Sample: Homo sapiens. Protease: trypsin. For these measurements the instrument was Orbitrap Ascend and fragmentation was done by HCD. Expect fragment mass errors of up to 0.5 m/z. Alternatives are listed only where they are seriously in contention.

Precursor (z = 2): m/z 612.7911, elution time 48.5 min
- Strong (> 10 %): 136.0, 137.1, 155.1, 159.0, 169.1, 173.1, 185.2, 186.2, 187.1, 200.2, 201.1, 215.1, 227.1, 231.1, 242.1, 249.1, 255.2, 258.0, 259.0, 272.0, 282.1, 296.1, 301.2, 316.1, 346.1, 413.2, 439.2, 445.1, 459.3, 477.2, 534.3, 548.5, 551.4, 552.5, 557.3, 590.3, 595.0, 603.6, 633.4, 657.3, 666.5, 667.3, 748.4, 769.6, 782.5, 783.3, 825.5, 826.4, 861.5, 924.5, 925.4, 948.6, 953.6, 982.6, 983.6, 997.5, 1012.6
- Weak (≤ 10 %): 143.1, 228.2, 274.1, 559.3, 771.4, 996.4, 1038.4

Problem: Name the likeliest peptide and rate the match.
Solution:
1. EFSIDVGYER[Label:13C(6)15N(4)] (0.99)

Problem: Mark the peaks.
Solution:
136.0	imm Y
185.2	y1
249.1	a2
459.3	b4-18 or y3-18
477.2	y3 or b4
534.3	y4
548.5	y9^2
633.4	y5
748.4	y6
861.5	y7
948.6	y8